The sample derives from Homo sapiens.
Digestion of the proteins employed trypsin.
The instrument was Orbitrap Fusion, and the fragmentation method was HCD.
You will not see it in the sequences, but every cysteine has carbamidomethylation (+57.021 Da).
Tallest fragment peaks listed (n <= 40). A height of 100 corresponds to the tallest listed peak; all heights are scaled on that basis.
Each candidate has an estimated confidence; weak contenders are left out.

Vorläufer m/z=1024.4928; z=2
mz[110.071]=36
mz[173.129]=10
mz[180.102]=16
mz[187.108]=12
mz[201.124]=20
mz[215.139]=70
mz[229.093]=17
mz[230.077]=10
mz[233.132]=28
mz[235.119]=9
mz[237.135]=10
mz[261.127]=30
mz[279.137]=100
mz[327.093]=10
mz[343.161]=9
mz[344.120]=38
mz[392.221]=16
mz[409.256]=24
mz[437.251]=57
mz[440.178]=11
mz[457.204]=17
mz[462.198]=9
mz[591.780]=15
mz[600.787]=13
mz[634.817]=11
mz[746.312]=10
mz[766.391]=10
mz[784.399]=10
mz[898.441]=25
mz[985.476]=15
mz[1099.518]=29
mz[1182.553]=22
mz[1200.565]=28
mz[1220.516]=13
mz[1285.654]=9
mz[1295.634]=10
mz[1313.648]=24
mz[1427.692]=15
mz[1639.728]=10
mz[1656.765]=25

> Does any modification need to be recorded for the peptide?
Yes, this peptide carries oxidation on M17.

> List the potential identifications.
SIVHPSYNSNTLNNDIM(+15.99)L
Reliability: 0.99

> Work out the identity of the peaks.
279.137	y2
215.139	y2-CH4SO
437.251	b4
344.120	NND internal
110.071	immonium H
261.127	y2-H2O
1099.518	b10
1200.565	b11
1656.765	b15
898.441	b8
409.256	a4
1313.648	b12
1182.553	b11-H2O
201.124	b2
229.093	NN internal
457.204	LNND internal
392.221	y3
1427.692	b13
985.476	b9
591.780	b11-H2O^2+
600.787	b11^2+
784.399	b7
1639.728	b15-NH3
1295.634	b12-H2O
230.077	ND internal
173.129	a2
766.391	b7-H2O
237.135	VH internal
1285.654	a12
235.119	HP internal
343.161	NDI internal
462.198	PSYN internal

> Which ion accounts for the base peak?
The ion y2 accounts for m/z 279.137: the last 2 residues (ML), charge 1+.

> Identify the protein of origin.
Serine protease 1 (PRSS1, P00760, Bos taurus), residues 93 to 110.

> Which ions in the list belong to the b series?
b2, b4, b7, b8, b9, b10, b11, b12, b13 and b15.

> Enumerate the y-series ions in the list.
y2 and y3.